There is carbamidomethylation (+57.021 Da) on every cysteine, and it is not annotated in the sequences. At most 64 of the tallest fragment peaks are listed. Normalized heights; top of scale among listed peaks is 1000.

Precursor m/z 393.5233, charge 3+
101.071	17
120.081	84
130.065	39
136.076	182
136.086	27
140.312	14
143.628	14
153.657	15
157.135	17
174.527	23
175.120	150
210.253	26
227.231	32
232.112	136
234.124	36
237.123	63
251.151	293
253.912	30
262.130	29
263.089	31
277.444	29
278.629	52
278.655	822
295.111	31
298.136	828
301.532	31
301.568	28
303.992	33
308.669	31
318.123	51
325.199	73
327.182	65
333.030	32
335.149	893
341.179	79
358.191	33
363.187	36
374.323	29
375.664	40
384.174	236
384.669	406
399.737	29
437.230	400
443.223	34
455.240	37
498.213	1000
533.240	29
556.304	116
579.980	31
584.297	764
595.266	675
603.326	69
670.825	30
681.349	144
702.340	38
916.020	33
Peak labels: 120.081 = imm(F), 136.076 = imm(Y), 175.120 = y1, 251.151 = b2, 298.136 = y4++, 318.123 = y2-NH3, 335.149 = y2, 341.179 = b5++, 437.230 = b3, 498.213 = y3, 533.240 = y7++, 556.304 = a4, 584.297 = b4, 595.266 = y4, 681.349 = b5
Potential peptides: {"LHWFPYCR": "99%"}
Formula: C57H75N15O11S; Explained intensity: 67%; Precursor neutral mass: 1177.548 Da

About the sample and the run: The sample: run type: standard. Precursors were fragmented using HCD. No biological sample was used; the peptides were synthesised.